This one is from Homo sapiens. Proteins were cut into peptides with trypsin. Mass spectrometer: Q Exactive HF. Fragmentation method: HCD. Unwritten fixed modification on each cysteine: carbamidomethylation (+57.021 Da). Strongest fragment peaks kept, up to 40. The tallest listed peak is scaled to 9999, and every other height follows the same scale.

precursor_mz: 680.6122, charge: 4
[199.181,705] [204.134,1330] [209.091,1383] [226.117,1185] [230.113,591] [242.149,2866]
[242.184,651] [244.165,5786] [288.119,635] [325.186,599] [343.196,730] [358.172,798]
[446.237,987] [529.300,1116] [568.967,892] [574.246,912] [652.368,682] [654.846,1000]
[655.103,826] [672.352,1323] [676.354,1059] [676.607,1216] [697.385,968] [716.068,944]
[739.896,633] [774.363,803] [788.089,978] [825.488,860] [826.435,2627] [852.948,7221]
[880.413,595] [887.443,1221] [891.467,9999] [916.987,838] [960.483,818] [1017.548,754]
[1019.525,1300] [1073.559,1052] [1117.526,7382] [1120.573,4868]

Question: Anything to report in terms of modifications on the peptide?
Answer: The answer is no.

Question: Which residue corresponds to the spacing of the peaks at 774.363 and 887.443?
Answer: Between the peaks lies a gap of 113.080, matching leucine or isoleucine (L/I), for which the residue mass is 113.084.

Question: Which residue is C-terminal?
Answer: Lysine, symbol K.

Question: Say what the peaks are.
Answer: y2 (204.134); y5 (529.300); y7 (697.385); y8 (825.488); y14^2 (739.896); y16^2 (852.948); y16^3 (568.967); y17^2 (916.987); y20^3 (716.068); y22^3 (788.089); y23^3 (826.435); b3 (358.172); b4^2 (230.113); b5 (574.246); b7 (774.363); b8 (887.443); b2-NH3 (226.117); precursor-NH3^4 (676.354); precursor-NH3^4 iso1 (676.607)

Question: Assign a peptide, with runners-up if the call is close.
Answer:
- NKDTDISIKPEGVREPDKPAPVEGK 99%